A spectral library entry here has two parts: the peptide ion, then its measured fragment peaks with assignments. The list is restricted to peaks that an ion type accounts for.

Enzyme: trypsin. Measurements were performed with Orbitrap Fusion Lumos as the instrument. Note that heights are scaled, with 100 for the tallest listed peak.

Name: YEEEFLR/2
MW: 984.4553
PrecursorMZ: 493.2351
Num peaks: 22
102.055 4 immonium E
120.081 13 immonium F
136.076 100 immonium Y
158.092 1 y1-NH3
175.119 15 y1
233.164 2 internal-FL-CO
241.082 3 internal-EE-H2O
259.091 4 internal-EE
261.159 2 internal-FL
265.118 48 a2
271.176 5 y2-NH3
288.202 6 y2
293.113 14 b2
406.160 3 internal-EEF
418.245 4 y3-NH3
435.271 17 y3
546.297 4 y4-H2O
564.314 22 y4
675.343 11 y5-H2O
693.355 88 y5
804.386 14 y6-H2O
822.397 49 y6
Reliability: near certain

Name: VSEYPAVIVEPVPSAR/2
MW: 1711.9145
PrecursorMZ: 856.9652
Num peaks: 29
102.055 7 immonium E
136.075 9 immonium Y
159.112 4 a2
169.097 38 b2-H2O
175.119 6 y1
187.108 8 b2
199.071 7 internal-SE-H2O
213.160 6 internal-VI
217.082 7 internal-SE
268.165 38 internal-PAV
284.161 6 internal-VPS
298.139 50 b3-H2O
316.149 15 b3
380.145 10 internal-SEY
381.248 15 internal-PAVI
413.211 16 y4-NH3
430.240 14 y4
451.218 7 a4
479.213 4 b4
609.340 11 y6-NH3
626.359 80 y6
647.307 5 b6
737.395 6 y7-H2O
755.404 40 y7
854.472 71 y8
967.554 95 y9
1066.623 30 y10
1137.658 26 y11
1234.713 100 y12
Reliability: near certain

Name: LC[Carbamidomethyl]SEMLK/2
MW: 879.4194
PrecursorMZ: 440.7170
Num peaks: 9
102.055 16 immonium E
129.102 28 y1-H2O
130.086 28 y1-NH3
147.113 49 y1
260.196 74 y2
274.121 13 b2
391.237 26 y3
607.311 77 y5
767.341 100 y6
Reliability: near certain